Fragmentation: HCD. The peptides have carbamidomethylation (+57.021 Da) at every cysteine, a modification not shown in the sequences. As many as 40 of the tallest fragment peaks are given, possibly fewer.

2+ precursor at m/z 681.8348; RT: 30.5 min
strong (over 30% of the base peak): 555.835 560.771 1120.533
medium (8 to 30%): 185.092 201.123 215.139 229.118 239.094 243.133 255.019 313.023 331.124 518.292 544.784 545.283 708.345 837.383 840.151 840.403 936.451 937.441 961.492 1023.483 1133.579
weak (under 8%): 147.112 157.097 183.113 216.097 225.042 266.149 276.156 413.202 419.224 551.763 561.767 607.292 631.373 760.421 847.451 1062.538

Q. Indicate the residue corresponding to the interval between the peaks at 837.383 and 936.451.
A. Subtraction gives 99.068, which matches the residue mass of valine (V) (99.068).

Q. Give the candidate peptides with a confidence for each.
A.
1. IEPSVETTTQ[Deamidated]EK [almost certain, 99%]

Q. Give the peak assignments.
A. y(1) (147.112) | int PS-CO (157.097) | int PS (185.092) | int VE-CO (201.123) | a(2) (215.139) | int VE (229.118) | b(2) (243.133) | y(2) (276.156) | int EPSV (413.202) | y(10)-H2O²⁺ (551.763) | y(10)²⁺ (560.771) | y(5) (607.292) | y(6) (708.345) | y(7) (837.383) | y(8) (936.451) | y(9) (1023.483) | y(10) (1120.533)